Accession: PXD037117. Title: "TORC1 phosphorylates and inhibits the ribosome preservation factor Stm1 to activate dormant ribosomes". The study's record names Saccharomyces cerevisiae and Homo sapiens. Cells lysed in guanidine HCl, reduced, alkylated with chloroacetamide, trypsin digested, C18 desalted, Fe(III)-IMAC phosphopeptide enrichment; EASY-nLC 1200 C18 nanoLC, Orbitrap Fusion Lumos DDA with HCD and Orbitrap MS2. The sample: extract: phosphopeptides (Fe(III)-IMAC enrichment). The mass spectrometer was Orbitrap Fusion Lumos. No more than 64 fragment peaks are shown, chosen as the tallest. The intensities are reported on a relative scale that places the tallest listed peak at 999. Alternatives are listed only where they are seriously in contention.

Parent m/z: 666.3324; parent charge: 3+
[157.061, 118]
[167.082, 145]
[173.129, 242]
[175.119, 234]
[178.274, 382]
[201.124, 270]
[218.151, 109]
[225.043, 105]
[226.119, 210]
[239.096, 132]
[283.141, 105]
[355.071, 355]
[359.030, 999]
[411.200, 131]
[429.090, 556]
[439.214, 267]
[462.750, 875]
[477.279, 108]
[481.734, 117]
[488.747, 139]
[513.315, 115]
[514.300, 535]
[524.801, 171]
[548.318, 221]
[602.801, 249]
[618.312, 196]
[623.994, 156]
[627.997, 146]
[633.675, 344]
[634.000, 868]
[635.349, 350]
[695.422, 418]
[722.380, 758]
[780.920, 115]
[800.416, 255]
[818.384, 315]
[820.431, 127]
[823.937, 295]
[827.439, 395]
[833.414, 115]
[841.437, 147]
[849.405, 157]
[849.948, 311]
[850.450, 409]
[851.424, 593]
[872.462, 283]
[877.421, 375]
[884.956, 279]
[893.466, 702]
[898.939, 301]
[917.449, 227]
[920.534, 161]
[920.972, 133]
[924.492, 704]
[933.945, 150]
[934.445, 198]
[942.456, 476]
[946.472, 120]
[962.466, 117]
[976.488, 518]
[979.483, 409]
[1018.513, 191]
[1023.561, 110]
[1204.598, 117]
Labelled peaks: a(2) = 173.13, y(1) = 175.12, b(2) = 201.12, internal PQ = 226.12, y(4) = 477.28, y(9)-NH3(2+) = 481.73, b(5) = 513.32, b(10)-H3PO4(2+) = 524.80, y(5) = 548.32, y(11)(2+) = 602.80, prec-H3PO4(3+) = 633.68, y(6) = 635.35, b(7)-H3PO4 = 695.42, y(7) = 722.38, y(15)-H3PO4(2+) = 800.42, y(8)-H2O = 833.41, y(15)(2+) = 849.41, y(16)-H3PO4(2+) = 849.95, y(16)-H3PO4(2+) M+1 = 850.45, y(8) = 851.42, y(17)-H3PO4(2+) = 893.47, y(16)(2+) = 898.94, b(9)-H3PO4 = 920.53, y(17)-NH3(2+) = 933.95, y(17)-NH3(2+) M+1 = 934.45, y(17)(2+) = 942.46, y(9) = 979.48, b(9) = 1018.51, y(11) = 1204.60
Proposed peptide: ISVGRLS[Phospho]PQQESSASSKR
Estimated probability: 0.99
Elemental formula: C78H138N27O32P
Calculated mass: 1995.9739 Da
Share of listed intensity explained: 44%
Observed mass: 1995.975 Da
Stretches of unproven order: G4-R5, L6-S7, P8-Q9, S15-K17